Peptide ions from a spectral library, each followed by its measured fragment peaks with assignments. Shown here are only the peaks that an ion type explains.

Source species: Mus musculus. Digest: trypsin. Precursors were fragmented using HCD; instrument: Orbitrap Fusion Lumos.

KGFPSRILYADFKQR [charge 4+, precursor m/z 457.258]
Masse 927.464 Int. 8.9 <y7>
Masse 764.396 Int. 12.7 <y6>
Masse 747.413 Int. 84.4 <y12 2+>
Masse 738.902 Int. 9.7 <y12-NH3 2+>
Masse 730.418 Int. 8.8 <int. PSRILY>
Masse 698.890 Int. 7.5 <y11 2+>
Masse 693.365 Int. 18.8 <y5>
Masse 624.835 Int. 28.5 <b11 2+>
Masse 616.327 Int. 14.8 <b11-NH3 2+>
Masse 578.338 Int. 22.6 <y4>
Masse 566.636 Int. 10.3 <y14 3+>
Masse 498.612 Int. 38.6 <y12 3+>
Masse 453.251 Int. 24.1 <precursor-NH3 4+ 13C>
Masse 453.001 Int. 15.0 <precursor-NH3 4+>
Masse 441.766 Int. 5.4 <b8-NH3 2+>
Masse 431.271 Int. 52.4 <y3>
Masse 382.706 Int. 5.2 <y6 2+>
Masse 333.192 Int. 5.8 <b3>
Masse 316.166 Int. 7.3 <b3-NH3>
Masse 303.176 Int. 61.4 <y2>
Masse 289.674 Int. 100.0 <y4 2+>
Masse 286.151 Int. 7.6 <y2-NH3>
Masse 207.626 Int. 6.8 <y3-NH3 2+>
Masse 175.118 Int. 13.8 <y1>
Masse 169.097 Int. 11.9 <b2-NH3>
Match confidence: 0.99